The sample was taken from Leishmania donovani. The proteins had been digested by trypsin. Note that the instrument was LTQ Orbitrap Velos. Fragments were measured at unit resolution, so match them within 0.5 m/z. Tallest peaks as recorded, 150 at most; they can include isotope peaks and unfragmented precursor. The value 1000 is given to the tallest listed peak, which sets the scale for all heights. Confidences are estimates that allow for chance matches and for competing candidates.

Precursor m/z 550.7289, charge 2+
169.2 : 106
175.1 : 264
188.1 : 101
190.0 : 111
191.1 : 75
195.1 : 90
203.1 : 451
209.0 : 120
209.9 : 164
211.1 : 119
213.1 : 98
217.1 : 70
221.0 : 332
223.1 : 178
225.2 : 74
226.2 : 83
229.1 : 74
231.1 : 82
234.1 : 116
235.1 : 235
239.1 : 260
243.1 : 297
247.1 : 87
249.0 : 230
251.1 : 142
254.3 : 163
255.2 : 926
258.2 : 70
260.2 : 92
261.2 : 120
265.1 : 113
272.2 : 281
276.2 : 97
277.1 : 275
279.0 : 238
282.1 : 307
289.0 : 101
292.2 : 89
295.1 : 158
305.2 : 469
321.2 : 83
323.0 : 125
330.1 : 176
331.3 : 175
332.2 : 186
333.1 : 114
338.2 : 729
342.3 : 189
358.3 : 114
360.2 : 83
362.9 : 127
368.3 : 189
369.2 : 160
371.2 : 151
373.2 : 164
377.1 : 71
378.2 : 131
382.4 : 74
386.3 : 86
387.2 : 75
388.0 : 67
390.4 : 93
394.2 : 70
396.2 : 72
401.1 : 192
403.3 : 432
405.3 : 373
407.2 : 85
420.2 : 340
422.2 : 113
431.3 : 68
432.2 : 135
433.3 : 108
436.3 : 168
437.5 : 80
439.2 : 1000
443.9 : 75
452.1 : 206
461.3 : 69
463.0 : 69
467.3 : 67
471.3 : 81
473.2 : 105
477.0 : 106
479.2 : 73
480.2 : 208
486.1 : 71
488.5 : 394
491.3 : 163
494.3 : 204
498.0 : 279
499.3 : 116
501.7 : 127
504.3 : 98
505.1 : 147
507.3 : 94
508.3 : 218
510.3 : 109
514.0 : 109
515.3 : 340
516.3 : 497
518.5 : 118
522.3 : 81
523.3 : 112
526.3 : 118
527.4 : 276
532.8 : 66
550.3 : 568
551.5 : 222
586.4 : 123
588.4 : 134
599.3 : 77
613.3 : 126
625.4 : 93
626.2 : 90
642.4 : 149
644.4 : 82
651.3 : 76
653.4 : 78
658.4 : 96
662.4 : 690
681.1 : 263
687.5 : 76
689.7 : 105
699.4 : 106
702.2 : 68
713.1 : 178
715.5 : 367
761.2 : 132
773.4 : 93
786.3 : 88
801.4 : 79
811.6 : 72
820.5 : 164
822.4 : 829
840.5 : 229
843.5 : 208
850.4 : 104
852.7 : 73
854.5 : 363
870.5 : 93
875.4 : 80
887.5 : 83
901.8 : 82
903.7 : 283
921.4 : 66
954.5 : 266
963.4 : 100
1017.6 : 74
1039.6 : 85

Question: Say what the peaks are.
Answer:
m/z 305.2: y3
m/z 420.2: y4
m/z 662.4: y6
m/z 822.4: y7
m/z 279.0: b2
m/z 439.2: b3
m/z 954.5: b8
m/z 261.2: b2-H2O
m/z 251.1: a2
m/z 653.4: a5

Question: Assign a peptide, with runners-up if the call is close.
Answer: M(ox)MC(cam)ELDGTK - 95%; else MM(ox)C(cam)ELDGTK - 5%

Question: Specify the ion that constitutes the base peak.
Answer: m/z 439.2 is b3: the first 3 residues (MMC), charge 1+.

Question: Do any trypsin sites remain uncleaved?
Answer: No missed sites.

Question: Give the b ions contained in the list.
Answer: b2, b3 and b8.

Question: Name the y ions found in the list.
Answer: y3, y4, y6 and y7.